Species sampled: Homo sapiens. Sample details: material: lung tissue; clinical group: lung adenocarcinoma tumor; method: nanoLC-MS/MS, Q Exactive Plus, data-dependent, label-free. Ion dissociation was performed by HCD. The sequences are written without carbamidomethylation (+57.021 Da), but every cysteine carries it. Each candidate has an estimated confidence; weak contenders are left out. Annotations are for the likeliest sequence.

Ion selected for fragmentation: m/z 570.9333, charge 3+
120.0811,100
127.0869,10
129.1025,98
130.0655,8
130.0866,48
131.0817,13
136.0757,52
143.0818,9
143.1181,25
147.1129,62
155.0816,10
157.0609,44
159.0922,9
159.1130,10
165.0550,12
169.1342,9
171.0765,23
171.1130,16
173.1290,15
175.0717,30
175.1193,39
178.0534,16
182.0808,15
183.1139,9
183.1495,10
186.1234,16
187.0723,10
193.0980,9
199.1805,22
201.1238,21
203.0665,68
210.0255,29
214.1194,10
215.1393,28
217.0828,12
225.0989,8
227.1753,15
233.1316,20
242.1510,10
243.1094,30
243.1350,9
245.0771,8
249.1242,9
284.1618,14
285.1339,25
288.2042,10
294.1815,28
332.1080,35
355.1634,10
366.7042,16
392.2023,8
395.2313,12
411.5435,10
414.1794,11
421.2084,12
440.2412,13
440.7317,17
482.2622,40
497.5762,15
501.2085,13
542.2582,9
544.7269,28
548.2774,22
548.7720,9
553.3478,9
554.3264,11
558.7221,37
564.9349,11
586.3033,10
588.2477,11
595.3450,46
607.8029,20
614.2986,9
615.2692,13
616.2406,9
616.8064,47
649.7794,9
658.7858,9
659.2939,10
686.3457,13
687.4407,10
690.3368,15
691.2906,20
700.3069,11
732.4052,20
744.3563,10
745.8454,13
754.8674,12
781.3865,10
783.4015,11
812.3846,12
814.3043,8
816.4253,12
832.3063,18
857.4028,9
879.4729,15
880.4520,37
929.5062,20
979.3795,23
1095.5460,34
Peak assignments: y1 +K 147.1129 | y2 +F 294.1815 | y3 +T 395.2313 | y4 +S 482.2622 | y5 +L 595.3450 | y6 +H 732.4052 | y6 2+ 366.7042 | y7 +F 879.4729 | y7 2+ 440.2412 | y9 +SE 1095.5460 | y9 2+ 548.2774 | y10 2+ +H 616.8064 | y11 2+ +F 690.3368 | y12 2+ +E 754.8674 | y13 2+ +D 812.3846 | b2 +SD 203.0665 | b3 +E 332.1080 | b5 +FH 616.2406 | b7 +SE 832.3063 | b8 +F 979.3795 | b9 2+ +H 558.7221 | b10 2+ +L 615.2692 | b11 2+ +S 658.7858 | y1-H2O 129.1025 | y1-NH3 130.0866 | y10-H2O 2+ 607.8029 | b7-H2O 814.3043 | b11-H2O 2+ 649.7794 | b12-H2O 2+ 700.3069 | a2 175.0717 | prec-H2O 3+ 564.9349 | internal LS-CO 173.1290 | internal LS-H2O 183.1139 | internal LS 201.1238 | internal SE 217.0828 | internal HS 225.0989 | internal DE 245.0771 | internal TF 249.1242 | internal FH 285.1339 | internal EFH 414.1794 | internal EFHS 501.2085 | imm(F) 120.0811
Match: SDEFHSEFHLSTFK
Confidence in the match: almost certain
PTMs: none | Elemental formula: C78H107N19O25 | Calculated monoisotopic mass: 1709.7686 Da | Precursor mass error: +5.6 ppm | Share of listed intensity explained: 54% | Backbone bonds with an ion: 12 of 13 | Protein: Collagen alpha-5(VI) chain (COL6A5, A8TX70) | Protein positions: 75-88 | Precursor neutral mass: 1709.778 Da